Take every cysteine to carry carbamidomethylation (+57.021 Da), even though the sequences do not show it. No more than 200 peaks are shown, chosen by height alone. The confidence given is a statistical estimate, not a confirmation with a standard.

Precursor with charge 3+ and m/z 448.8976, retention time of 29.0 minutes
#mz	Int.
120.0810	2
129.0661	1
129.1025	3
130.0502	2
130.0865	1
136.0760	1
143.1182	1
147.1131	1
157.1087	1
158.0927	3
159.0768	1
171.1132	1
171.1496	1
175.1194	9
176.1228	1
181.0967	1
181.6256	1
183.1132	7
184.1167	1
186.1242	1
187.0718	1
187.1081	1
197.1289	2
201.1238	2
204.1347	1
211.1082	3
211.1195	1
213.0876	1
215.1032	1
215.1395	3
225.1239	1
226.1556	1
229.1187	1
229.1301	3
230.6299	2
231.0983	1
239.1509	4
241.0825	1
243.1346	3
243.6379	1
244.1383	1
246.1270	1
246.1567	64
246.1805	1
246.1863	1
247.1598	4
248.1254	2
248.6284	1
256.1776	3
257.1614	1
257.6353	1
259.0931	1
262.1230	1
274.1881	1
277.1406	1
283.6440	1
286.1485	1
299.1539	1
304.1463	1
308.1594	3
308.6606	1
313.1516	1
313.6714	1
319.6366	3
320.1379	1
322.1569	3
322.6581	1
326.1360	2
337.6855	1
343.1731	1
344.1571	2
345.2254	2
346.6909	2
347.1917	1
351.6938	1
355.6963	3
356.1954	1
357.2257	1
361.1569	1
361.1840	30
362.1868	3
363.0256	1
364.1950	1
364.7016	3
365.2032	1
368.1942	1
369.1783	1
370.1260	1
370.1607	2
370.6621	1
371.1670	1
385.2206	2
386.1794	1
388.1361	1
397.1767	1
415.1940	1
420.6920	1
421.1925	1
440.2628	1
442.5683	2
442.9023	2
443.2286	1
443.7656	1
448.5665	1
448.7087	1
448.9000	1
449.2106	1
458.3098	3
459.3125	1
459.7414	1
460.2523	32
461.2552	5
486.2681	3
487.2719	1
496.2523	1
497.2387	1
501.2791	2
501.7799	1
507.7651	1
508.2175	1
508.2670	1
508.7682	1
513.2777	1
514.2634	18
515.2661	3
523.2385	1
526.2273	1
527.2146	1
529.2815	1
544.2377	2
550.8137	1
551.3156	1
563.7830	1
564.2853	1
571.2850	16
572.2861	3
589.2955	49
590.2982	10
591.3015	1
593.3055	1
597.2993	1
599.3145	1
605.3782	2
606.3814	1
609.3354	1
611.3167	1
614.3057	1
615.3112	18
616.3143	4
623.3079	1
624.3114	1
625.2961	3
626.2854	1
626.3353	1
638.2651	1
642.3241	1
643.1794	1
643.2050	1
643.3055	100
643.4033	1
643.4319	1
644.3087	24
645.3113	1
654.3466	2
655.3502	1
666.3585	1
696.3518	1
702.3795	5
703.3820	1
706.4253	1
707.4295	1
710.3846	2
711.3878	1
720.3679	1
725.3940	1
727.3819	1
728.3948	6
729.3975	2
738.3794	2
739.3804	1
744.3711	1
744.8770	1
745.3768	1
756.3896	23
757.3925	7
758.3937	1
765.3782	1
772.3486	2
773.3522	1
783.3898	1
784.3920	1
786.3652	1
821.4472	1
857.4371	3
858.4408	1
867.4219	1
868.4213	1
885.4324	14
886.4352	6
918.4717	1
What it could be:
1. VREEEIEVDAR (0.99)
Molecular formula: C55H93N17O22
Calculated monoisotopic mass: 1343.6681 Da
Precursor error: +2.1 ppm
Measured neutral mass: 1343.671 Da
Residues whose order the peaks leave open: none
Fragment annotation: 175.1194 y1; 246.1567 y2; 361.1840 y3; 181.0967 y3++; 460.2523 y4; 230.6299 y4++; 589.2955 y5; 702.3795 y6; 351.6938 y6++; 623.3079 y10++; 256.1776 b2; 385.2206 b3; 514.2634 b4; 257.6353 b4++; 643.3055 b5; 322.1569 b5++; 756.3896 b6; 885.4324 b7; 157.1087 y1-H2O; 158.0927 y1-NH3; 229.1301 y2-NH3; 343.1731 y3-H2O; 344.1571 y3-NH3; 571.2850 y5-H2O; 286.1485 y5-H2O++; 614.3057 y10-H2O++; 239.1509 b2-NH3; 120.0810 b2-NH3++; 368.1942 b3-NH3; 496.2523 b4-H2O; 497.2387 b4-NH3; 625.2961 b5-H2O; 626.2854 b5-NH3; 313.1516 b5-H2O++; 738.3794 b6-H2O; 867.4219 b7-H2O; 357.2257 a3; 486.2681 a4; 615.3112 a5; 728.3948 a6; 857.4371 a7; 448.9000 prec+++; 159.0768 int. DA-CO; 187.0718 int. DA; 187.1081 int. VD-CO; 201.1238 int. EV-CO; 211.1082 int. EV-H2O; 215.1032 int. VD; 215.1395 int. EI-CO; 225.1239 int. EI-H2O; 229.1187 int. EV; 231.0983 int. EE-CO; 241.0825 int. EE-H2O; 243.1346 int. EI; 259.0931 int. EE; 370.1260 int. EEE-H2O; 388.1361 int. EEE; 415.1940 int. REE; 544.2377 int. REEE; 176.1228 y1 M+1; 244.1383 int. EI M+1; 247.1598 y2 M+1; 322.6581 b5++ M+1; 362.1868 y3 M+1; 461.2552 y4 M+1; 487.2719 a4 M+1; 515.2661 b4 M+1; 572.2861 y5-H2O M+1; 590.2982 y5 M+1; 591.3015 y5 M+2; 616.3143 a5 M+1; 644.3087 b5 M+1; 645.3113 b5 M+2; 703.3820 y6 M+1; 729.3975 a6 M+1; 739.3804 b6-H2O M+1; 757.3925 b6 M+1; 758.3937 b6 M+2; 858.4408 a7 M+1; 868.4213 b7-H2O M+1; 886.4352 b7 M+1
Probably mixed in: NRDHDTFLAVR/3 at m/z 448.57, with 274.1881 y2; 345.2254 y3; 386.1794 b3; 458.3098 y4; 523.2385 b4; 605.3782 y5; 638.2651 b5; 706.4253 y6

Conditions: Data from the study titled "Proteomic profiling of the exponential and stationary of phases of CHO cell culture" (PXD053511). Sample species: Cricetulus griseus. Experimental condition: strain: CHO-K1GS (non-antibody producing); material: cell pellet; medium: CD FortiCHO with 4 mM L-glutamine; treatment: cycloheximide before harvest; dose: 100 µg/ml for 5 min; time: 96 h (exponential phase). Digestion was done with trypsin. Setup: Orbitrap Eclipse, HCD.